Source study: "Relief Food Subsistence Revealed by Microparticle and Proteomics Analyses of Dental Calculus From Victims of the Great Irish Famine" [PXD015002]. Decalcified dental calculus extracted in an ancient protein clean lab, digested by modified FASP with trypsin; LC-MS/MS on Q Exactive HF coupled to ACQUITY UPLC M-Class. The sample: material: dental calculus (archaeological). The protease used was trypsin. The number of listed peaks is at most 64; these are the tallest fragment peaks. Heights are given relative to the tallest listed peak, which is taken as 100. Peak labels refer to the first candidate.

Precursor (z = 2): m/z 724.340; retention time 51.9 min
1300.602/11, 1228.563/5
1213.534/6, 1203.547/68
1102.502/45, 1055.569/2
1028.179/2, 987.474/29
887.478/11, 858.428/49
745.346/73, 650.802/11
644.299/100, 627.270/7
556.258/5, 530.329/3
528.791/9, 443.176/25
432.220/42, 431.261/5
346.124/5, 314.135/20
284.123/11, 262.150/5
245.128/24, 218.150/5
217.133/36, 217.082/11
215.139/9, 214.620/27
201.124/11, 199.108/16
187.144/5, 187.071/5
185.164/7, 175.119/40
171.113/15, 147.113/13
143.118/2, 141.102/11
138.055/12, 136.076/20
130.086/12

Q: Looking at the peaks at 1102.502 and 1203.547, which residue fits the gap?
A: The match is threonine (T): gap 101.045, residue mass 101.048.

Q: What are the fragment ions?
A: 171.113 PT-28 internal | 175.119 y1 | 187.144 LT-28 internal | 199.108 PT internal | 215.139 LT internal | 217.082 TD internal | 217.133 a2 | 245.128 b2 | 314.135 PTD internal | 346.124 TDQ(+0.98) internal | 432.220 y3 | 443.176 PTDQ(+0.98) internal | 556.258 PTDQ(+0.98)L internal | 627.270 y5-17 | 644.299 y5 | 650.802 y11^2 | 745.346 y6 | 858.428 y7 | 987.474 y8 | 1102.502 y9 | 1203.547 y10 | 1300.602 y11

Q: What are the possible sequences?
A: FPTDQ(+0.98)LTPDQER
Estimated probability: 0.99

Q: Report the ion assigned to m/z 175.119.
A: m/z 175.119, ion y1, the last residue (R), charge 1+.

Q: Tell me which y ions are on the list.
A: y1, y3, y5, y6, y7, y8, y9, y10 and y11.

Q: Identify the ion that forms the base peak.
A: m/z 644.299 is due to y5, that is, the last 5 residues (PDQER), charge 1+.

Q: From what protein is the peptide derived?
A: Myeloperoxidase (MPO, P05164), residues 237 to 248.